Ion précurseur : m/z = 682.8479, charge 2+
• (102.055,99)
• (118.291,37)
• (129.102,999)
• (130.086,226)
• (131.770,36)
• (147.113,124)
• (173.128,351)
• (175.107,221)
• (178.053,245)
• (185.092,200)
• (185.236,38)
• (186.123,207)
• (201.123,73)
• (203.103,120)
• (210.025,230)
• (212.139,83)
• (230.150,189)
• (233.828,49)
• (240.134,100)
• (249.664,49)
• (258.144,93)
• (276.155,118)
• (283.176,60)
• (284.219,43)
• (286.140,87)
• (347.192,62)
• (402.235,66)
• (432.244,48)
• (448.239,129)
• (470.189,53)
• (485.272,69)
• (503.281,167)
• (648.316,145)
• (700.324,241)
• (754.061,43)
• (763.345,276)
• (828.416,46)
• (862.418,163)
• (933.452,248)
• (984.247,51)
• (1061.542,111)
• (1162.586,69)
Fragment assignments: immonium E at 102.06 | y1-H2O at 129.10 | y1-NH3 at 130.09 | y1 at 147.11 | a2 at 175.11 | b2-H2O at 185.09 | b2 at 203.10 | internal TK-H2O at 212.14 | internal TK at 230.15 | y2-H2O at 258.14 | y2 at 276.16 | b3-H2O at 286.14 | y3 at 347.19 | internal TTKA at 402.24 | b4 at 432.24 | y4 at 448.24 | b5-H2O at 485.27 | b5 at 503.28 | y6 at 648.32 | y7 at 763.35 | y8 at 862.42 | y9 at 933.45 | y10 at 1061.54 | y11 at 1162.59
Putative peptide: TTTKAVDAETAEK, 99%
PTMs: none | Calculated monoisotopic mass: 1363.6831 Da | Error: -1.3 ppm | Share of listed intensity explained: 68% | Cleavages seen: 10 of 12 | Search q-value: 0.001 | Protein match: Immunoglobulin G-binding protein G (spg, P06654) | Protein positions: 312-324 | Precursor neutral mass: 1363.681 Da | Peptide ends: one end was not made by the enzyme

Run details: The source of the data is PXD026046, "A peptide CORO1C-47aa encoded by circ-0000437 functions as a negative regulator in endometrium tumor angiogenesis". Sample source (organism): Homo sapiens. The proteins had been digested by trypsin. Instrument = LTQ Orbitrap Elite; fragmentation = HCD.